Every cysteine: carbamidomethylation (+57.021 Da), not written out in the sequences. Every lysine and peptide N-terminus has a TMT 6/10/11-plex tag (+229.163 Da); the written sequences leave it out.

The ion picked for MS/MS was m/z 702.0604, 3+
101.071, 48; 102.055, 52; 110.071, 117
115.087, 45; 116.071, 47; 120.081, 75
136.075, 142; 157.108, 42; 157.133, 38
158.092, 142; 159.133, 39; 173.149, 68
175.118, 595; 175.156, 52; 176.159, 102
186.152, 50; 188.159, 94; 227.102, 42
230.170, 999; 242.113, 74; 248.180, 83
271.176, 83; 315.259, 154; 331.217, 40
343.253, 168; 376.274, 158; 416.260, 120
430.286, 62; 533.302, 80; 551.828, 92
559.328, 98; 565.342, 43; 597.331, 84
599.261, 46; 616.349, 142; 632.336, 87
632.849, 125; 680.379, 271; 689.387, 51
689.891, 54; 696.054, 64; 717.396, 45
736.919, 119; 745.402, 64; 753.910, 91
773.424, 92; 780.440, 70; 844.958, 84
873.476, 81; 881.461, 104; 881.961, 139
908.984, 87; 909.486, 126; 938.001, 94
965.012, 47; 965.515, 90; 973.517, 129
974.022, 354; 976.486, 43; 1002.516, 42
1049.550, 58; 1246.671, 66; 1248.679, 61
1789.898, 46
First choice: LSEGEKEQISEQLR [99%]
Modifications: only the fixed ones; Monoisotopic mass: 2103.1577 Da; Bonds covered: 12 of 13; From protein: Microtubule-actin cross-linking factor 1, isoforms 1/2/3/4 (Macf1, Q9QXZ0); Residues: 1499-1512; Species: Mus musculus; Precursor neutral mass: 2103.159 Da; Stretches of unproven order: E5-K6
Fragment ions: 175.118 is y1 +R; 416.260 is y3 +QL; 632.336 is y5 +SE; 873.476 is y7 +QI; 1002.516 is y8 +E; 773.424 is y11²⁺ +GEK; 881.461 is y13²⁺ +SE; 343.253 is b1 +L; 430.286 is b2 +S; 559.328 is b3 +E; 616.349 is b4 +G; 551.828 is b6²⁺ +EK; 680.379 is b8²⁺ +EQ; 736.919 is b9²⁺ +I; 780.440 is b10²⁺ +S; 844.958 is b11²⁺ +E; 908.984 is b12²⁺ +Q; 157.108 is y1-H2O; 158.092 is y1-NH3; 271.176 is y2-NH3; 315.259 is a1; 696.054 is p-H2O³⁺; 101.071 is imm Q; 102.055 is imm E; 230.170 is tag ion; 881.961 is y13²⁺ isotope; 909.486 is b12²⁺ isotope

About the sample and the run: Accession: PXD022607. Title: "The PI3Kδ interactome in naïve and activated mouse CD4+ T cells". Organism of origin: Mus musculus. Sample conditions: material: CD4+ T cell blasts; extract: streptavidin affinity purification; mixed: p110δ-AviTag vs control pull-down, unstimulated vs TCR-stimulated. The digestion used trypsin. For these measurements the instrument was Q Exactive Plus and fragmentation was done by HCD.